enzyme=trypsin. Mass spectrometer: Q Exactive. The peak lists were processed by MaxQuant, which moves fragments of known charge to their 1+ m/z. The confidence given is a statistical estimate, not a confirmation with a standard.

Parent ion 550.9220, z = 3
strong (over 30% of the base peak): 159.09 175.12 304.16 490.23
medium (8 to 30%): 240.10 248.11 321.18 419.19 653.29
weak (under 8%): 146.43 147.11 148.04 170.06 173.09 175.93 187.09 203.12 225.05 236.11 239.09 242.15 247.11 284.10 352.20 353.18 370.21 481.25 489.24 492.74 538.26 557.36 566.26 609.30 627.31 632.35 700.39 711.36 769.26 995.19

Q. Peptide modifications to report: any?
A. Yes. Mods: deamidation on N11.

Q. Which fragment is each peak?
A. 304.16 is y2 | 159.09 is immonium W | 490.23 is y4 | 175.12 is y1 | 653.29 is y5 | 419.19 is y3 | 240.10 is b2-NH3 | 370.21 is b3 | 242.15 is int. QL | 609.30 is b5-H2O | 627.31 is b5 | 481.25 is b4-NH3 | 353.18 is b3-NH3 | 352.20 is b3-H2O

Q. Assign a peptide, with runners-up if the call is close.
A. QQLQEANWYAN[Deamidated]ER (confidence 99%)

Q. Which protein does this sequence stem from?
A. AMPK1_CBM domain-containing protein (CELE_F46H5.7, H2L049), residues 323 to 335.

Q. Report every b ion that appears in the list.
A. b3 and b5.

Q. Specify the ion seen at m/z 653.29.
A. m/z 653.29 is assigned as y5, that is, the last 5 residues (YANER), charge 1+.